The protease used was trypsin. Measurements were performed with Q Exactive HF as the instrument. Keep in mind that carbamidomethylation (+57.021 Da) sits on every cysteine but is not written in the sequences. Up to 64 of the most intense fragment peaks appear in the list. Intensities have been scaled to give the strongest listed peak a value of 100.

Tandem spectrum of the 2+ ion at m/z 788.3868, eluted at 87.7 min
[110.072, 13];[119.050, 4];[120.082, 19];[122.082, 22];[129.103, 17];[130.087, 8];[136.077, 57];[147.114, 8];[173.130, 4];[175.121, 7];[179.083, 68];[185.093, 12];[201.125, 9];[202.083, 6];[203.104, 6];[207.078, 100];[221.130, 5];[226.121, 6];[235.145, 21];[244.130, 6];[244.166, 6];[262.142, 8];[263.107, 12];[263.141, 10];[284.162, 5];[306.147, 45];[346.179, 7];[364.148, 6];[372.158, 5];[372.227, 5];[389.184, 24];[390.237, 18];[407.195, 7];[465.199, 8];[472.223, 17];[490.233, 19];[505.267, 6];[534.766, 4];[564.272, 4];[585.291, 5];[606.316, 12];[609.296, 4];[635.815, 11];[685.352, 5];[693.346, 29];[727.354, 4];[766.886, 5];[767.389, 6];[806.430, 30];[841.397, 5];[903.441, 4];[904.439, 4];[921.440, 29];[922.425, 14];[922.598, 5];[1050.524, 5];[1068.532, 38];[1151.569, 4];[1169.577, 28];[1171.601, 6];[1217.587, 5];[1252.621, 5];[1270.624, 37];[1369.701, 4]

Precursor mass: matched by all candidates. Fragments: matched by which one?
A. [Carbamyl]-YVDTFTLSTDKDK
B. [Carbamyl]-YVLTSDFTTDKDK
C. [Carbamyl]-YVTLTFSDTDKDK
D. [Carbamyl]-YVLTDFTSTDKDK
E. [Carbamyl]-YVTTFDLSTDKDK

The answer is E. Per candidate, the matched b and y ions number 13 for A, 11 for B, 14 for C, 12 for D and 18 for E.

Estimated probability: 85%
Annotated peaks:
F immonium	120.082
y1-H2O	129.103
y1-NH3	130.087
Y immonium	136.077
y1	147.114
internal VT-CO	173.130
a1	179.083
internal TT-H2O	185.093
internal VT	201.125
internal TT	203.104
b1	207.078
y2-H2O	244.130
y2	262.142
internal FD	263.107
b2	306.147
y3-H2O	372.227
b3-H2O	389.184
y3	390.237
b3	407.195
internal TTFD	465.199
b4-H2O	490.233
y4	505.267
y9++	534.766
y10++	585.291
y5	606.316
y11++	635.815
y12++	685.352
y6	693.346
y7	806.430
y8-H2O	903.441
y8-NH3	904.439
y9-H2O	1050.524
y9	1068.532
y10-H2O	1151.569
y10	1169.577
y11-H2O	1252.621
y11	1270.624
y12	1369.701